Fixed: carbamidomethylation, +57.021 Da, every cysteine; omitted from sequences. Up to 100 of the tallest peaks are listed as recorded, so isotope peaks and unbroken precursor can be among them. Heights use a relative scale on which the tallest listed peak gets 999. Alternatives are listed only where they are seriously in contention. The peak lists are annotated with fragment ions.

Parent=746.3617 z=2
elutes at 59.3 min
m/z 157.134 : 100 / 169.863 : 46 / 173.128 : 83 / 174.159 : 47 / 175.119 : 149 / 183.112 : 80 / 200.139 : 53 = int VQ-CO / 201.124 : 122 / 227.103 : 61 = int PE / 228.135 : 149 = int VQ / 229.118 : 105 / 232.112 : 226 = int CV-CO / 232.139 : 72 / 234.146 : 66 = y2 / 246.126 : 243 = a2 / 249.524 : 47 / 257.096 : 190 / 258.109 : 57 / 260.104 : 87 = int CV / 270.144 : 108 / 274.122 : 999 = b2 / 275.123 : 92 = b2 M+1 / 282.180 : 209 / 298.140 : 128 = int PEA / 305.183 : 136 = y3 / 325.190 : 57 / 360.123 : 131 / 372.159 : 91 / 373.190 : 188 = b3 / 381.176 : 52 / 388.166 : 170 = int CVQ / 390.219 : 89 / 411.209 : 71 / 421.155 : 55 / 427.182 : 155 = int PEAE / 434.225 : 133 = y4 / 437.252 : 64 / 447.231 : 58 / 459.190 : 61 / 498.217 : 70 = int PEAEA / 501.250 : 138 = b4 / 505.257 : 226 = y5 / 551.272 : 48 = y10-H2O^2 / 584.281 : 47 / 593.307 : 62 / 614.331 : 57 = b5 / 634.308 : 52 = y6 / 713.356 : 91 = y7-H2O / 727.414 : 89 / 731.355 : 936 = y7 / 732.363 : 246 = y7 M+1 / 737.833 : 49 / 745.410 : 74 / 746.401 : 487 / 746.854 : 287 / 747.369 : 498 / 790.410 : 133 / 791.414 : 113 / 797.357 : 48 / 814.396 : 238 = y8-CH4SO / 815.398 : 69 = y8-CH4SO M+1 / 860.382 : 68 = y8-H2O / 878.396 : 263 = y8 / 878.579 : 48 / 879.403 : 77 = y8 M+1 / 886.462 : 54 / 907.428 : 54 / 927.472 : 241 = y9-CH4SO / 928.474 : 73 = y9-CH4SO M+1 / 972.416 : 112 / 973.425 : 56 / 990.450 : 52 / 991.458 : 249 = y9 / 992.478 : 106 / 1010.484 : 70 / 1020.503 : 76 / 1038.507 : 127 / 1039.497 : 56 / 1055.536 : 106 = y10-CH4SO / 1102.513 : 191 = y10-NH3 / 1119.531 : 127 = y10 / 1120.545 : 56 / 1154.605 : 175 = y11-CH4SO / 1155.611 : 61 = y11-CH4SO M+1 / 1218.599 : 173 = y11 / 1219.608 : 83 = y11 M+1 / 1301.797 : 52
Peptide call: LCVQIM(ox)PEAEASK [99%]
Mods: oxidation on M6
Elemental formula: C62H106N16O22S2
Matched intensity: 58%
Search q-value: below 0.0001
Species: Cupriavidus metallidurans
Neutral mass: 1490.709 Da
Order taken from the database: L1-C2, S12-K13

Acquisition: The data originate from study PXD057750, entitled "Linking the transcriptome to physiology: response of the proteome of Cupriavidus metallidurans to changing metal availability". Sample origin: Cupriavidus metallidurans CH34. enzyme=trypsin. Note that the data were acquired on Orbitrap Exploris 480 with HCD fragmentation.